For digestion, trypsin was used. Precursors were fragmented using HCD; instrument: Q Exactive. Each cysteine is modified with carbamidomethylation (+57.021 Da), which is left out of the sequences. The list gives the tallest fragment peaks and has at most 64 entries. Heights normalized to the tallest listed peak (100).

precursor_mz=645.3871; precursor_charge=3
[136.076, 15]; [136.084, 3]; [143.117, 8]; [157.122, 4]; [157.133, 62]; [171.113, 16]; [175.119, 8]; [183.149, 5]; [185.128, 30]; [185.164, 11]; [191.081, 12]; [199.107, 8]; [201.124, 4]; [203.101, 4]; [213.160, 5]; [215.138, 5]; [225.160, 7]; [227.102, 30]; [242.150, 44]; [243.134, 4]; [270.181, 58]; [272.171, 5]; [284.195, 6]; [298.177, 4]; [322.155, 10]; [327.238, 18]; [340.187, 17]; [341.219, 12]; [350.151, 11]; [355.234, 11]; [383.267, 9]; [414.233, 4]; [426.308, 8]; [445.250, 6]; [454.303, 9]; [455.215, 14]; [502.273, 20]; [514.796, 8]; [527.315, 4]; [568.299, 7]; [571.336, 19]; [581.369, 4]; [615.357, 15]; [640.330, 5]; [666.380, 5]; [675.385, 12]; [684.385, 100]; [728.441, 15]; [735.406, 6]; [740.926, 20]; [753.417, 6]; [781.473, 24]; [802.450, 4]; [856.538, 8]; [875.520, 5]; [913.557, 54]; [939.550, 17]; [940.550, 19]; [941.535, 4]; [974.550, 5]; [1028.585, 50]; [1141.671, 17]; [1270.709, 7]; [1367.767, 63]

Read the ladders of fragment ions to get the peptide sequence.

The 3+ precursor ion, m/z 645.3871, has neutral mass 1933.139 Da.

The y series goes from the C-terminus, and its starting value is water plus a proton (19.018):
y1 175.119: +156.101 = R
y? 445.250: +270.131 = a gap that could be N + R
y? 502.273: +57.023 = G
y? 615.357: +113.084 = L/I
y? 728.441: +113.084 = L/I
y? 856.538: +128.097 = K
y? 913.557: +57.019 = G
y? 1028.585: +115.028 = a gap consistent with D
y? 1141.671: +113.086 = L/I
y? 1270.709: +129.038 = E
y? 1367.767: +97.058 = P
Subtracting the last y ion from MH+: 566.38 = a stretch that the mass alone does not identify

b series, N-terminal end first, starting from the mass of a proton (1.007):
b2 185.128: +184.121 = a gap that could be A + L/I
b3 242.150: +57.022 = G
b4 355.234: +113.084 = L/I
b5 454.303: +99.069 = V

From b 454.303, y 1367.767 and the neutral mass: 113.08 = L/I

So far the sequence reads <gap 184.121>GLVLPEL<gap 115.028>GKLLG<gap 270.131>R, with masses in place of the unread parts. Mass does not tell L from I, so L stands for either.

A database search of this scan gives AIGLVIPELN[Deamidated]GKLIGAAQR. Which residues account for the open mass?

- AI: calculated 184.121, observed 184.121
- N[Deamidated]: calculated 115.027, observed 115.028
- AAQ: calculated 270.133, observed 270.131
Peptide mass: 1933.136 Da (calculated).

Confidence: secure
Peak identities: y1 (175.119), y4 (445.250), y5 (502.273), y6 (615.357), y7 (728.441), y8 (856.538), y9 (913.557), y10 (1028.585), y10++ (514.796), y11 (1141.671), y11++ (571.336), y12 (1270.709), y13 (1367.767), y13++ (684.385), y14++ (740.926), y17++ (875.520), b2 (185.128), b3 (242.150), b4 (355.234), b5 (454.303), y13-H2O++ (675.385), a2 (157.133), a4 (327.238), a5 (426.308), IG-CO internal (143.117), IG internal (171.113), LV-CO internal (185.164), PE-CO internal (199.107), LV internal (213.160), EL-CO internal (215.138), PE internal (227.102), EL internal (243.134), GLV internal (270.181), IGL internal (284.195), IPE internal (340.187), IGLV internal (383.267), LN[Deamidated]GK internal (414.233), PELN[Deamidated] internal (455.215), PELN[Deamidated]GK internal (640.330)